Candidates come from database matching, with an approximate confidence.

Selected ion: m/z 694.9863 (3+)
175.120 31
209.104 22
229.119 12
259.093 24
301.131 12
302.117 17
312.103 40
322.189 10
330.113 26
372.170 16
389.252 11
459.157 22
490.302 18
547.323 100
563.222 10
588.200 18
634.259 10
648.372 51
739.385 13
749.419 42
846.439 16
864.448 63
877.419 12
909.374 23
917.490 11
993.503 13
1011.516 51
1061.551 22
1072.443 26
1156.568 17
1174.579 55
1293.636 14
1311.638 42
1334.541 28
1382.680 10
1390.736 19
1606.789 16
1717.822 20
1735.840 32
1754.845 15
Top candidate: C[+39.9949]SVEELAHYFDTTGTTIR, leaning, 70%; alternatively another sequence or form, doubtful, 30%
Observed mass: 2081.937 Da
Fragment matches: 175.120: y1 | 389.252: y3 | 490.302: y4 | 547.323: y5 | 648.372: y6 | 749.419: y7 | 864.448: y8 | 1011.516: y9 | 1174.579: y10 | 1311.638: y11 | 1382.680: y12 | 877.419: y15++ | 330.113: b3 | 459.157: b4 | 588.200: b5 | 909.374: b8 | 1072.443: b9 | 1334.541: b11 | 846.439: y8-H2O | 993.503: y9-H2O | 1156.568: y10-H2O | 1293.636: y11-H2O | 739.385: y13-H2O++ | 1606.789: y14-H2O | 1735.840: y15-H2O | 312.103: b3-H2O | 302.117: a3 | 209.104: internal AH | 229.119: internal VE | 259.093: internal EE | 301.131: internal HY | 322.189: internal LAH | 372.170: internal AHY

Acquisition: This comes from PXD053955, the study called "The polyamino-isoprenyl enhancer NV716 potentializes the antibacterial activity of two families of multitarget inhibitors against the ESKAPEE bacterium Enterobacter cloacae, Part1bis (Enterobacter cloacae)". Organism: Enterobacter cloacae. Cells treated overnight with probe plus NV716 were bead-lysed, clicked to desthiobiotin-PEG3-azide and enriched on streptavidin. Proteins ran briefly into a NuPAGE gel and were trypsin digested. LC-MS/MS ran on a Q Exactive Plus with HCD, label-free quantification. Experimental condition: strain: ATCC 23355; material: cell lysate; extract: streptavidin enrichment of click-labelled proteins. Proteolytic enzyme: trypsin. Instrument used: Q Exactive Plus. Note that fragments of known charge are reported as if singly charged.